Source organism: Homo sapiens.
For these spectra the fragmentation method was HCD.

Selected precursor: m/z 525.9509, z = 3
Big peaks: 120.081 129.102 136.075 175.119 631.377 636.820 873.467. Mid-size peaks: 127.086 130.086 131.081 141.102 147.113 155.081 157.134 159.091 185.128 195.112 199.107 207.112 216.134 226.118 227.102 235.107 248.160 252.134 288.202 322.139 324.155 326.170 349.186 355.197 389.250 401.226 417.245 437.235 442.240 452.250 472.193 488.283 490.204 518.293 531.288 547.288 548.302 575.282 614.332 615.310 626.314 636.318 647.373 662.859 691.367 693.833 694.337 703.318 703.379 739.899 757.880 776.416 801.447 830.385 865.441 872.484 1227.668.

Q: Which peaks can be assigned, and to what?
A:
* 147.113 = y1
* 248.160 = y2
* 548.302 = y5
* 647.373 = y6
* 776.416 = y7
* 873.467 = y8
* 437.235 = y8^2
* 1227.668 = y11
* 614.332 = y11^2
* 662.859 = y12^2
* 442.240 = y12^3
* 691.367 = y13^2
* 739.899 = y14^2
* 195.112 = b2
* 252.134 = b3
* 349.186 = b4
* 575.282 = b6
* 703.379 = b7
* 615.310 = b12^2
* 129.102 = y1-18
* 130.086 = y1-17
* 547.288 = a6
* 324.155 = int(PPE)
* 326.170 = int(PEV)
* 355.197 = int(PEK)
* 452.250 = int(PPEK)
* 626.314 = int(PEVSNV)

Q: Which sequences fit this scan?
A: PPGPPEKPEVSNVTK
Assignment confidence: high, 99%